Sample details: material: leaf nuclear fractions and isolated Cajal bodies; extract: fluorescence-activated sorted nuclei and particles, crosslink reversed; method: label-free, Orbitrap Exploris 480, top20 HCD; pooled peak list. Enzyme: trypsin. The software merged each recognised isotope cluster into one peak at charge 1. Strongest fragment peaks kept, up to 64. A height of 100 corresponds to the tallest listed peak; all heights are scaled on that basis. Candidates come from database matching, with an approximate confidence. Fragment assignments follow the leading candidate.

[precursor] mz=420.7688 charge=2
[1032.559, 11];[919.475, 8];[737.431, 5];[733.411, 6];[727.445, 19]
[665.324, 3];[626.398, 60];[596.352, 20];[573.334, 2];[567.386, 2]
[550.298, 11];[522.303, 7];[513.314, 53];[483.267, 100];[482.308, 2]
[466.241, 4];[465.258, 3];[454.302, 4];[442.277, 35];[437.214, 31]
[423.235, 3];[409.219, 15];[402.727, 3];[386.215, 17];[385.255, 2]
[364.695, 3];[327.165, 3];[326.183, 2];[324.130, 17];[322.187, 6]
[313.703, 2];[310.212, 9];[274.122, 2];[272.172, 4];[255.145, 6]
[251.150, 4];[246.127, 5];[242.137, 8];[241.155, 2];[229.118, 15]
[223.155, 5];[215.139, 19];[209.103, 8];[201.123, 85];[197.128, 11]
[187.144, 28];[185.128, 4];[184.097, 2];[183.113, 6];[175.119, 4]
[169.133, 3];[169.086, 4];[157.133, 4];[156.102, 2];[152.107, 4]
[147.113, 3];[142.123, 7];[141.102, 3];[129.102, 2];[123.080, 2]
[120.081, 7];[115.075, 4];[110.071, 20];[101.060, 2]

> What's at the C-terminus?
Residue: arginine (R).

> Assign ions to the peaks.
175.119,y1
187.144,a2
197.128,b2-H2O
215.139,b2
255.145,y2-NH3
272.172,y2
310.212,b3-H2O
313.703,y6++
385.255,y3
442.277,y4
513.314,y5
626.398,y6
727.445,y7

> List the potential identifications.
LTLAGLPR
ID confidence: 0.99
Not ruled out: none

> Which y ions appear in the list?
y1, y2, y3, y4, y5, y6 and y7.

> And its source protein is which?
Zinc finger CCCH domain-containing protein 37 isoform X1 (LOC104230822, A0A1U7WXI1, Nicotiana sylvestris), residues 454 to 461; it is shared, with other genes numbering 2.